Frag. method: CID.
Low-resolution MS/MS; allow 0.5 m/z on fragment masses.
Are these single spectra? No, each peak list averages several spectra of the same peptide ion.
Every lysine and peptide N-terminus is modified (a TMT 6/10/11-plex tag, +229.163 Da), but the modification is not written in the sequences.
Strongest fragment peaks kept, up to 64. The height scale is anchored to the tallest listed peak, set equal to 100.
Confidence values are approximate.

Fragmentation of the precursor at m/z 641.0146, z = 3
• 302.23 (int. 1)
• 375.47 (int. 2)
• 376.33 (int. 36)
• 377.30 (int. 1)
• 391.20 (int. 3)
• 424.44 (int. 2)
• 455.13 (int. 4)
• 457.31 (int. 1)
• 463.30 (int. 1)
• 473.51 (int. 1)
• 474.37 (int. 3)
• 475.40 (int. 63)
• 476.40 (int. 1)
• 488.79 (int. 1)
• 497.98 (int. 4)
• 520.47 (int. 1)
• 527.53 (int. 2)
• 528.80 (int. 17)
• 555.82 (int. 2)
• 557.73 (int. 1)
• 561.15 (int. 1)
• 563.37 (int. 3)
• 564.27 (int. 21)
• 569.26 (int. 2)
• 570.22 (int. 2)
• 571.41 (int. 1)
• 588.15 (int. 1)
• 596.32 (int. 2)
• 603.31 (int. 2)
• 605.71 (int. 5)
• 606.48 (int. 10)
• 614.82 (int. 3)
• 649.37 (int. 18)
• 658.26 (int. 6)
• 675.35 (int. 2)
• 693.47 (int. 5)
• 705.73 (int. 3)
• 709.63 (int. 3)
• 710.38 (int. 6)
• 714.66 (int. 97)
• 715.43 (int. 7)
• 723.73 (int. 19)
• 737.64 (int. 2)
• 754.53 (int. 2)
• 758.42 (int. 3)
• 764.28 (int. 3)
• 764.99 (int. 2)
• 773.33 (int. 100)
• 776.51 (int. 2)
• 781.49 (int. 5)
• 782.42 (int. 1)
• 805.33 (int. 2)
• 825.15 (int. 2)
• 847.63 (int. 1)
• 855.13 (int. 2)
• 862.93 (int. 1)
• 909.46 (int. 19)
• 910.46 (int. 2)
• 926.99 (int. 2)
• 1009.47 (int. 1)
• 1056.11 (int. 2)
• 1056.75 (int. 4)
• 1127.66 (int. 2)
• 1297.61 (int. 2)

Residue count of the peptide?
The peptide is 13 residues long.

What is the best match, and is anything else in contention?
{"DAFFAQFATSMVK": "high, 99%"}

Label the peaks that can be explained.
376.33 [y1+], 475.40 [y2+], 606.48 [y3+], 693.47 [y4+], 563.37 [b3+], 710.38 [b4+], 781.49 [b5+], 909.46 [b6+], 528.80 [b7++], 1127.66 [b8+], 564.27 [b8++], 614.82 [b9++], 723.73 [b11++], 773.33 [b12++], 497.98 [y7-H2O++], 1297.61 [b10-H2O+], 649.37 [b10-H2O++], 714.66 [b11-H2O++], 377.30 [y1+ 13C], 476.40 [y2+ 13C], 782.42 [b5+ 13C], 910.46 [b6+ 13C]

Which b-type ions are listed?
b3, b4, b5, b6, b7, b8, b9, b11 and b12.

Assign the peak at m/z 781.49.
That peak, m/z 781.49, is b5+: the first 5 residues (DAFFA), charge 1+.

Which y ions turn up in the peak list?
y1, y2, y3 and y4.